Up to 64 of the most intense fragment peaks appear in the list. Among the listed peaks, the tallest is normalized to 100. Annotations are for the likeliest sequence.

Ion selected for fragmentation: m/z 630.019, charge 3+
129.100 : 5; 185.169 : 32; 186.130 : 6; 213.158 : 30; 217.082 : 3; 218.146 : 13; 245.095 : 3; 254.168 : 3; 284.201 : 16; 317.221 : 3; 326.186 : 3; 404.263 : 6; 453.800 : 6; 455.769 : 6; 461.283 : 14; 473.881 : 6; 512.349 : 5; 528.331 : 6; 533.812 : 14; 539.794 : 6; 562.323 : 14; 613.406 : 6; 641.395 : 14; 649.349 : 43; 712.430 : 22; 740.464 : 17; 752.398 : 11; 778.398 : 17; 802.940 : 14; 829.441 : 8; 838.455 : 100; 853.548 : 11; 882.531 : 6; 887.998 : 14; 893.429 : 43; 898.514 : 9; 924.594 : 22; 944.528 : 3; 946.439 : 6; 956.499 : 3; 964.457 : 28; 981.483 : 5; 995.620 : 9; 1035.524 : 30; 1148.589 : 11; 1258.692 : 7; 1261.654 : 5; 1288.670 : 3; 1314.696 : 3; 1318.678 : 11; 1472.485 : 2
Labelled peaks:
y2 +AK 218.146
y3 +V 317.221
y6 +TGS 562.323
y7 +S 649.349
y8 +E 778.398
y9 +D 893.429
y10 +A 964.457
y12 +LA 1148.589
y13 +I 1261.654
y14 +G 1318.678
y16 2+ +GK 752.398
y17 2+ +T 802.940
y18 2+ +A 838.455
y19 2+ +V 887.998
b2 +IV 213.158
b3 +A 284.201
b8 740.464
b9 +L 853.548
b10 +A 924.594
b11 +A 995.620
y10-H2O 946.439
y18-H2O 2+ 829.441
b10-H2O 2+ 453.800
prec 2+ 944.528
internal ES 217.082
Candidate: IVATGKGILAADESTGSVAK 99%
PTMs: none
Molecular formula: C81H142N22O29
Share of listed intensity explained: 67%
Bond coverage: 15 of 19
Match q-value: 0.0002

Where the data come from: The sample originates from Dicentrarchus labrax. The sample: run type: pooled QC. Enzyme: trypsin. Spectra were acquired on TripleTOF 5600.